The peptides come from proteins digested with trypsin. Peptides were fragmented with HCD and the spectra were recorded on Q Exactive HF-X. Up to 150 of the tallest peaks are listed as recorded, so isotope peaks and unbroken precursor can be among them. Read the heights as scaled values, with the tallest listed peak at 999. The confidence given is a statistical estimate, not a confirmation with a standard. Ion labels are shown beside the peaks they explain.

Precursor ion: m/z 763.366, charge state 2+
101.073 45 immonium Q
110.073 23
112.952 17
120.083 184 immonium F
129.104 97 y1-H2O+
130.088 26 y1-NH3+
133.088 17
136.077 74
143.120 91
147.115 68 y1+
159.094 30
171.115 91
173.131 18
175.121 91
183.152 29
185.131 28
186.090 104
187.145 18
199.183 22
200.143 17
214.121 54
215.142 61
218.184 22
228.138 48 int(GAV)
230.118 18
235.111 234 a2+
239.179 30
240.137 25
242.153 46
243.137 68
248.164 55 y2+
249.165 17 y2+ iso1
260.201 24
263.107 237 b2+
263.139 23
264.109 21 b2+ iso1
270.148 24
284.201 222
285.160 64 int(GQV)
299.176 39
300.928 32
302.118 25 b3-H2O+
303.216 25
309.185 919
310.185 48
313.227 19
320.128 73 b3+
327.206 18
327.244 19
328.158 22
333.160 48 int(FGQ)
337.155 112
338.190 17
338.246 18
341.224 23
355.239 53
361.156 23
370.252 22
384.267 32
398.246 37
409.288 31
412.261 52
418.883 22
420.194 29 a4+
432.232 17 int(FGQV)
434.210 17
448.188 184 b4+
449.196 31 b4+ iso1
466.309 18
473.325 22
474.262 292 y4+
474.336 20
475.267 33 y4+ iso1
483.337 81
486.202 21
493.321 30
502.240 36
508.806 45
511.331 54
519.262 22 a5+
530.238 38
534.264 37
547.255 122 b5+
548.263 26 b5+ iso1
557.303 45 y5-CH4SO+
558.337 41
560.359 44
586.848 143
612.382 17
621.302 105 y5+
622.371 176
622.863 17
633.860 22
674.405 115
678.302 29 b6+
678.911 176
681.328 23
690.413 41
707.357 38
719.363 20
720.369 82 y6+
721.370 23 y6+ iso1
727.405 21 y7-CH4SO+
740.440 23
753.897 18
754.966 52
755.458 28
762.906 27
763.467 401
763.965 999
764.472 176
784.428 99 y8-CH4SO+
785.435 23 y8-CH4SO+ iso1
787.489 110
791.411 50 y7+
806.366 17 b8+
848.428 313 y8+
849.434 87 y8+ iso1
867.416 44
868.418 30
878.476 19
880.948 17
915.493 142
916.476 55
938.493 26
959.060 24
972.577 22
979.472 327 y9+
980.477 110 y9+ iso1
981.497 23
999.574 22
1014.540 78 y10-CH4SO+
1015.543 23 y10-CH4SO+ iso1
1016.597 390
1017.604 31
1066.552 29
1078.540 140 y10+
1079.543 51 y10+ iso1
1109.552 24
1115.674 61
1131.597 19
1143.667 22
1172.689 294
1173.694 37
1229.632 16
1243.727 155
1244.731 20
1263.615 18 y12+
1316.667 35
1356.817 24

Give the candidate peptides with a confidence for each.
{"DFGQVMGAVM[+15.9949]PETK": "very strong"}